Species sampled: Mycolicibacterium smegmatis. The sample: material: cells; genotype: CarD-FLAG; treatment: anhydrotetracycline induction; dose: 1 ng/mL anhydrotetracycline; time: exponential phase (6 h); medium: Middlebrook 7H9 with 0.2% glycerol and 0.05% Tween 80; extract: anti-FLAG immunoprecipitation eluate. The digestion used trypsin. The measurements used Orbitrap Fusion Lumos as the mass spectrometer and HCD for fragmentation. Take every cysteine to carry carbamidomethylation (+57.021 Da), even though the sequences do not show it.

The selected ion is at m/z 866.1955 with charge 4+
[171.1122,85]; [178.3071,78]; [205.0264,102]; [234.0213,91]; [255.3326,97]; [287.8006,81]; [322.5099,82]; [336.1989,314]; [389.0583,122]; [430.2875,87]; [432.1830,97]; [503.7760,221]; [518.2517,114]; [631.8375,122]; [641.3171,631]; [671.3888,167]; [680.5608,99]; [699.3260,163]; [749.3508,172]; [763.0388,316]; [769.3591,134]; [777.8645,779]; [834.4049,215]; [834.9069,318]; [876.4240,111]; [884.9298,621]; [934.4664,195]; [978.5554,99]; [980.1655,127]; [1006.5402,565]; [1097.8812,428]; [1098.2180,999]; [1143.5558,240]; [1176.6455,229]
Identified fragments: [(671.3888, "y(6)"), (336.1989, "y(6) 2+"), (641.3171, "y(12) 2+"), (749.3508, "y(14) 2+ +TD"), (777.8645, "y(15) 2+ +G"), (834.4049, "y(16) 2+ +L"), (884.9298, "y(17) 2+ +T"), (934.4664, "y(18) 2+ +V"), (1143.5558, "y(22) 2+"), (1097.8812, "y(30) 3+"), (171.1122, "b(2) +AV"), (1176.6455, "b(10)"), (876.4240, "y(17)-NH3 2+"), (834.9069, "y(16) 2+ isotope"), (1098.2180, "y(30) 3+ isotope")]
ID: AVPEQIRPWVPGTYVTLGTDGFGFSDTRPAAR (probable)
Share of listed intensity explained: 66%
Cleavages seen: 9 of 31
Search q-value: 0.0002